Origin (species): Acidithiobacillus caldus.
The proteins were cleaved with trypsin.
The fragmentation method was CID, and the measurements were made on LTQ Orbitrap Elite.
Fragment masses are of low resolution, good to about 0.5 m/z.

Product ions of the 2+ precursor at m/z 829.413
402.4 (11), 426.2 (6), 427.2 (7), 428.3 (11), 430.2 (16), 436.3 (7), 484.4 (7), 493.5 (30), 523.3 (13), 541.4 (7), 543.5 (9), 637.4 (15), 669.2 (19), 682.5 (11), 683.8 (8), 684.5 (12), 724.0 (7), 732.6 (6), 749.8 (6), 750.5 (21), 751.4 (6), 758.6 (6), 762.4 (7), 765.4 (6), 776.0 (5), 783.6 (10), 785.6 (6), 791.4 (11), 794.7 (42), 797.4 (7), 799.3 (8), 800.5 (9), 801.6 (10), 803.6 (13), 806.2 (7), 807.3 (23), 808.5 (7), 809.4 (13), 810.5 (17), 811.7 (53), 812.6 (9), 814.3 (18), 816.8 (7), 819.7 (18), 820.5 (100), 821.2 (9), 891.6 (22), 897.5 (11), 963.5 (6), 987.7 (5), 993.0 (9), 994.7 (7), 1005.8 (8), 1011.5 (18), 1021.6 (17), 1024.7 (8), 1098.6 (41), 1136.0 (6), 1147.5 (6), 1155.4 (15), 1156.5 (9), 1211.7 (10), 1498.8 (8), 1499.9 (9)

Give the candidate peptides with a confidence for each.
- QGGGFLSNFLNSGFGR (confidence 0.99)

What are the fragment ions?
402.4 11 ?
426.2 6 ?
427.2 7 ?
428.3 11 ?
430.2 16 b5-NH3
436.3 7 y4
484.4 7 ?
493.5 30 ?
523.3 13 y5
541.4 7 ?
543.5 9 b6-NH3
637.4 15 y6
669.2 19 ?
682.5 11 ?
683.8 8 ?
684.5 12 ?
724.0 7 ?
732.6 6 y7-H2O
749.8 6 ?
750.5 21 y7
751.4 6 y7 13C
758.6 6 ?
762.4 7 ?
765.4 6 y15 2+
776.0 5 ?
783.6 10 ?
785.6 6 ?
791.4 11 ?
794.7 42 ?
797.4 7 ?
799.3 8 ?
800.5 9 ?
801.6 10 ?
803.6 13 ?
806.2 7 ?
807.3 23 ?
808.5 7 ?
809.4 13 ?
810.5 17 ?
811.7 53 ?
812.6 9 ?
814.3 18 ?
816.8 7 ?
819.7 18 ?
820.5 100 precursor-H2O 2+
821.2 9 ?
891.6 22 ?
897.5 11 y8
963.5 6 ?
987.7 5 ?
993.0 9 ?
994.7 7 ?
1005.8 8 ?
1011.5 18 y9
1021.6 17 b10
1024.7 8 ?
1098.6 41 y10
1136.0 6 ?
1147.5 6 ?
1155.4 15 ?
1156.5 9 ?
1211.7 10 y11
1498.8 8 ?
1499.9 9 ?

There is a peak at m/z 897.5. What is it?
m/z 897.5 is identified as y8, representing the last 8 residues (FLNSGFGR), charge 1+.